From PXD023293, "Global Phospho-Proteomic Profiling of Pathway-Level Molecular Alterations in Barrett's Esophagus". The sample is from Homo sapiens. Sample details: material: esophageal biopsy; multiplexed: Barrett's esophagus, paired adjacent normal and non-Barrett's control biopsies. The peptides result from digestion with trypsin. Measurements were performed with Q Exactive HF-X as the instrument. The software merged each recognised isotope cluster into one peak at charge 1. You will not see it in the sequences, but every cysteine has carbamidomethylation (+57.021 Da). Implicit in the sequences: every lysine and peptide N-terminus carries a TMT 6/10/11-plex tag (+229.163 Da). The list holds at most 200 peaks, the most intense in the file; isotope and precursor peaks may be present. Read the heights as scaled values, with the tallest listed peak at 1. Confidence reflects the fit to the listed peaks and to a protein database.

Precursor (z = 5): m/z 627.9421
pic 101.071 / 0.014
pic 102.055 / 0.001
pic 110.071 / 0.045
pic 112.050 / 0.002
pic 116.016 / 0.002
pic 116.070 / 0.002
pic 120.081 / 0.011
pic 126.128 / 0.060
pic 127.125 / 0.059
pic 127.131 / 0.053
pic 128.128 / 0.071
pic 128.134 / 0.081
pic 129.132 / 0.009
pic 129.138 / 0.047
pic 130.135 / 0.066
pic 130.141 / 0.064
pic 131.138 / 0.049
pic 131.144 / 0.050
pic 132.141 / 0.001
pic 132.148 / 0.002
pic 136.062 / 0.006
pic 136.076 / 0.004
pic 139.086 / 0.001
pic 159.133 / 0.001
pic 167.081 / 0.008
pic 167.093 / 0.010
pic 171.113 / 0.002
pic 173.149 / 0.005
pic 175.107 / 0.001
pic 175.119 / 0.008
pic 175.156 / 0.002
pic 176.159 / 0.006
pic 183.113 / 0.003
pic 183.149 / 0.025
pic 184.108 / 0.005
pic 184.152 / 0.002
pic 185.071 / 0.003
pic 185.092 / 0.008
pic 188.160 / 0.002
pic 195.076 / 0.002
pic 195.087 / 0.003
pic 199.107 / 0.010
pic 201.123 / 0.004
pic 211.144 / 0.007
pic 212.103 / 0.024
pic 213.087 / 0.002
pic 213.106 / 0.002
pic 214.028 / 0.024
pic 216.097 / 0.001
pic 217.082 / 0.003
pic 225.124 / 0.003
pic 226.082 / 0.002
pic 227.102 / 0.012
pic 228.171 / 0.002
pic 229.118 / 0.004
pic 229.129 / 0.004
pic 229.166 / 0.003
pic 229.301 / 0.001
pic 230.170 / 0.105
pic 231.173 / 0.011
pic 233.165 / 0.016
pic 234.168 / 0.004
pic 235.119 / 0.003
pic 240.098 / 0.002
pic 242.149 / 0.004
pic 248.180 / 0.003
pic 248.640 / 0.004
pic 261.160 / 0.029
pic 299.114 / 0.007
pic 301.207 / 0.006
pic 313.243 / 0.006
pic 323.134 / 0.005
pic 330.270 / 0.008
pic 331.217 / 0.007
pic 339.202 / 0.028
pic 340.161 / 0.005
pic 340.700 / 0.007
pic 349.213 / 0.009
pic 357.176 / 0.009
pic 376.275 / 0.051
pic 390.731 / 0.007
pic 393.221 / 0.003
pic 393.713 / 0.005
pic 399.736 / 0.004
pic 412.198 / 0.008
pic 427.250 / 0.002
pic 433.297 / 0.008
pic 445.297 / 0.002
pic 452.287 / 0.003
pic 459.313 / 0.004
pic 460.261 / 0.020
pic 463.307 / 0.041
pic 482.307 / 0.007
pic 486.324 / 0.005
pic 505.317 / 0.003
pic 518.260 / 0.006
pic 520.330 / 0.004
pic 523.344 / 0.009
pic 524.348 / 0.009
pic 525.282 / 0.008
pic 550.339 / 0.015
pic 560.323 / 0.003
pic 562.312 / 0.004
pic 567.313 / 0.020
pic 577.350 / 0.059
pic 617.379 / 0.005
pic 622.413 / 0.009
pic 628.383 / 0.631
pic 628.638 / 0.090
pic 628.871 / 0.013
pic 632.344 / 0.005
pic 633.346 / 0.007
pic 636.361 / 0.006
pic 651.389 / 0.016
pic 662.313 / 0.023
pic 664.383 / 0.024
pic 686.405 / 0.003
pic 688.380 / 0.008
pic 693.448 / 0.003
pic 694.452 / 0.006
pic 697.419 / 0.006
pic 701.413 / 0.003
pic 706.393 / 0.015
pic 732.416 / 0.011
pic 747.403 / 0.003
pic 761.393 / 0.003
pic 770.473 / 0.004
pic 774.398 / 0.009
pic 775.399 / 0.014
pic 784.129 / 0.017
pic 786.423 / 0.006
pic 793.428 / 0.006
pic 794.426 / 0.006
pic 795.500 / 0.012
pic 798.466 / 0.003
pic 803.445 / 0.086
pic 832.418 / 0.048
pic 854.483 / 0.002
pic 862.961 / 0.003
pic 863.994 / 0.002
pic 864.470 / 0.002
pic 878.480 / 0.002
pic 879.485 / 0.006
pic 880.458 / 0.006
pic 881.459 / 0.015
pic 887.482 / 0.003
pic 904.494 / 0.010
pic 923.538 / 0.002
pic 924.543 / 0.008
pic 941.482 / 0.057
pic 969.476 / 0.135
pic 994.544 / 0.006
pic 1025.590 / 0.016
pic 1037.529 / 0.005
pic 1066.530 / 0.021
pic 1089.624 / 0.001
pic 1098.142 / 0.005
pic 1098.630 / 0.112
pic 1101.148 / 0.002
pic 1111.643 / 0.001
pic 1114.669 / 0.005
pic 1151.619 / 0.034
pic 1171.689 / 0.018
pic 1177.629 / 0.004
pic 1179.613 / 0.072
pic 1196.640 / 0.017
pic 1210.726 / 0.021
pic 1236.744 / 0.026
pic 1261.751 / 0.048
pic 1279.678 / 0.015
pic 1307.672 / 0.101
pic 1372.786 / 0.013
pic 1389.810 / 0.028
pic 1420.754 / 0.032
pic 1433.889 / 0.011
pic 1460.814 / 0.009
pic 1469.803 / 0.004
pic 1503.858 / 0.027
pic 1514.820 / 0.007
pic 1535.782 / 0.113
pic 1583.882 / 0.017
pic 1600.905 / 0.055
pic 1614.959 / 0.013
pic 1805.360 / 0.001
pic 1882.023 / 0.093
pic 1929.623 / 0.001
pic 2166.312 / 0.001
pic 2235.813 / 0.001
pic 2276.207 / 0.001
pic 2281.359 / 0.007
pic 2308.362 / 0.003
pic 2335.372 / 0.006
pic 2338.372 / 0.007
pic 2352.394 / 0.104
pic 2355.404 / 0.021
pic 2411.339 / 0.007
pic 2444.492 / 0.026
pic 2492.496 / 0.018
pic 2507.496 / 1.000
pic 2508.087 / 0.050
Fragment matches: y1+ +K at 376.275, y2+ +S at 463.307, y3+ +N at 577.350, y4+ +E at 706.393, y5+ +P at 803.445, y6+ +T at 904.494, y7+ +K at 1261.751, y8+ +Q at 1389.810, y9+ +N at 1503.858, y10+ +P at 1600.905, b1+ +A at 301.207, b3+ +GC at 518.260, b5+ +SG at 662.313, b6+ +L at 775.399, b7+ +G at 832.418, b8+ +H at 969.476, b9+ +P at 1066.530, b10+ +I at 1179.613, b11+ +Q at 1307.672, b12+ +L at 1420.754, b13+ +D at 1535.782, y2-H2O+ at 445.297, y3-NH3+ at 560.323, y4-H2O+ at 688.380, y5-NH3+ at 786.423, y5-H2O++ at 393.221, y5-NH3++ at 393.713, y8-NH3+ at 1372.786, y8-H2O++ at 686.405, y10-NH3+ at 1583.882, a6+ at 747.403, a8+ at 941.482, a10+ at 1151.619, a11+ at 1279.678, internal PIQ at 339.202, internal PNQ at 340.161, internal QLD at 357.176, internal PIQL at 452.287, internal PIQLD at 567.313, internal PNQK at 697.419, internal NQKT at 701.413, internal PNQKT at 798.466, immonium Q at 101.071, immonium E at 102.055, immonium H at 110.071, cleaved tag at 230.170, tag reporter at 126.128, tag reporter at 127.125, tag reporter at 127.131, tag reporter at 128.128, tag reporter at 128.134, tag reporter at 129.132, tag reporter at 129.138, tag reporter at 130.135, tag reporter at 130.141, tag reporter at 131.138, tag reporter at 131.144, tag reporter 13C at 132.141, tag reporter 13C at 132.148, cleaved tag 13C at 231.173
Best hit: AGCSGLGHPIQLDPNQKTPENSK
ID confidence: 0.99
Elemental formula: C126[13C]12H226N35[15N]3O42S | Matched intensity: 40% | Protein: 2'-5'-oligoadenylate synthase 3 (OAS3, Q9Y6K5) | Protein positions: 348-370 | Taxon: Homo sapiens | Neutral mass: 3134.674 Da | Order not shown by the fragments: G2-C3, S4-G5